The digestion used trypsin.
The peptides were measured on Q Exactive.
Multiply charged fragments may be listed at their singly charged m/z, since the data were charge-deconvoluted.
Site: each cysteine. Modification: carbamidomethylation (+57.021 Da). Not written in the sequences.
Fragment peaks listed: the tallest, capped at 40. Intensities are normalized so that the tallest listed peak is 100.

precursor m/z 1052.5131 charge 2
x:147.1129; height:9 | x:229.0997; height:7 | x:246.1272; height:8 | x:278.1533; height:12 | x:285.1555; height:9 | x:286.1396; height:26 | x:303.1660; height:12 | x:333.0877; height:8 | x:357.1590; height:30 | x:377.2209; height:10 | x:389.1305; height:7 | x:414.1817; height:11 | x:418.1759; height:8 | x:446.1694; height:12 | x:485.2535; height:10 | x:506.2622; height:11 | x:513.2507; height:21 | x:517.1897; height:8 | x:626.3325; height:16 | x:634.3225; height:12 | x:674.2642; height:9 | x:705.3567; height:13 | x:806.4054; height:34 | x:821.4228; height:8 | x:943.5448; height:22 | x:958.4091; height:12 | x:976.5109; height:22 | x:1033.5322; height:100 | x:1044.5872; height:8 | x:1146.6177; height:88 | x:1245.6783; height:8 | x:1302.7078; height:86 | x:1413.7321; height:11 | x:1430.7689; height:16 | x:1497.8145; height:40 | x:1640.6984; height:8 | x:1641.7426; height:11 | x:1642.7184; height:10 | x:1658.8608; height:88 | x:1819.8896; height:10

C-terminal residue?
Lysine [K].

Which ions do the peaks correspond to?
- y1 +K, 147.1129
- y2 +M, 278.1533
- y3 +V, 377.2209
- y4 +E, 506.2622
- y5 +Q, 634.3225
- y6 +A, 705.3567
- y7 +T, 806.4054
- y9 +GI, 976.5109
- y10 +G, 1033.5322
- y11 +I, 1146.6177
- y12 +V, 1245.6783
- y13 +G, 1302.7078
- y14 +Q, 1430.7689
- y16 +PM, 1658.8608
- b3 +GDI, 286.1396
- b4 +C, 446.1694
- b6 +PM, 674.2642
- b9 +QGV, 958.4091
- y14-NH3, 1413.7321
- y16-NH3²⁺, 821.4228
- a4, 418.1759
- internal-PM, 229.0997
- internal-QGV, 285.1555
- internal-PMQ, 357.1590
- internal-CPM, 389.1305
- internal-PMQG, 414.1817
- internal-PMQGV, 513.2507
- internal-CPMQ, 517.1897
- internal-PMQGVI, 626.3325

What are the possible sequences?
GDICPMQGVIGGITAQEVMK
Posterior probability: 99%

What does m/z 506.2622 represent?
m/z 506.2622, ion y4, the last 4 residues (EVMK), charge 1+.

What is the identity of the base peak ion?
The peak at m/z 1033.5322 comes from y10, that is, the last 10 residues (GGITAQEVMK), charge 1+.

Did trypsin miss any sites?
The peptide contains none.

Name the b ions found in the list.
b3, b4, b6 and b9.